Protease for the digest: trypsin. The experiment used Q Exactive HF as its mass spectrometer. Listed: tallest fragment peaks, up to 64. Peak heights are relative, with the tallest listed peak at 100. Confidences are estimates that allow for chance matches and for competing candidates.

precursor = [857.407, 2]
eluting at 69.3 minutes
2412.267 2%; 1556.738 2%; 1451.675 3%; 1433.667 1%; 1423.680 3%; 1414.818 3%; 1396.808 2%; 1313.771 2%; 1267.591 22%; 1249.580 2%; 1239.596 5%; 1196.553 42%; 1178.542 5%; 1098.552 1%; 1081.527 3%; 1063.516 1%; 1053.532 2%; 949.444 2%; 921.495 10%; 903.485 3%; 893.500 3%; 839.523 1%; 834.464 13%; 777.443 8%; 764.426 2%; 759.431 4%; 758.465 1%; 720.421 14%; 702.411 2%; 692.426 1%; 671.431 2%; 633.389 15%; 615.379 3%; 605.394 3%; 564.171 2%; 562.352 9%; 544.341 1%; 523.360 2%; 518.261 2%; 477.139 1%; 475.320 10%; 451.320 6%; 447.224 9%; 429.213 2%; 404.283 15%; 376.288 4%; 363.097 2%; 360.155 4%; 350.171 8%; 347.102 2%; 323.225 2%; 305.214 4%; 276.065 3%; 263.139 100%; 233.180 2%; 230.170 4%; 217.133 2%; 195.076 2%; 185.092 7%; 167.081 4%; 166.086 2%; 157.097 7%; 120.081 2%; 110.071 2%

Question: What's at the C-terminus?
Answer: Residue: phenylalanine (F).

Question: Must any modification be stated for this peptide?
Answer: Yes. Present: a TMTpro tag on the N-terminus and carbamidomethylation on C9.

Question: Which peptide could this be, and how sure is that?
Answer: [TMTpro]-VASASGGSC[Carbamidomethyl]DAPSPF
ID confidence: high

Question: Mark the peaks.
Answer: F immonium = 120.081, int. PS-CO = 157.097, y1 = 166.086, int. PS-H2O = 167.081, int. PS = 185.092, y2 = 263.139, int. C[Carbamidomethyl]D = 276.065, tag ion = 305.214, int. C[Carbamidomethyl]DA = 347.102, y3 = 350.171, int. SC[Carbamidomethyl]D = 363.097, a1 = 376.288, b1 = 404.283, y4-H2O = 429.213, y4 = 447.224, b2 = 475.320, y5 = 518.261, b3-H2O = 544.341, b3 = 562.352, a4 = 605.394, b4-H2O = 615.379, b4 = 633.389, a5 = 692.426, b5-H2O = 702.411, b5 = 720.421, b6-H2O = 759.431, b6 = 777.443, b7 = 834.464, a8 = 893.500, b8-H2O = 903.485, b8 = 921.495, a9 = 1053.532, b9-H2O = 1063.516, b9 = 1081.527, b10-H2O = 1178.542, b10 = 1196.553, a11 = 1239.596, b11-H2O = 1249.580, b11 = 1267.591, a13 = 1423.680, b13-H2O = 1433.667, b13 = 1451.675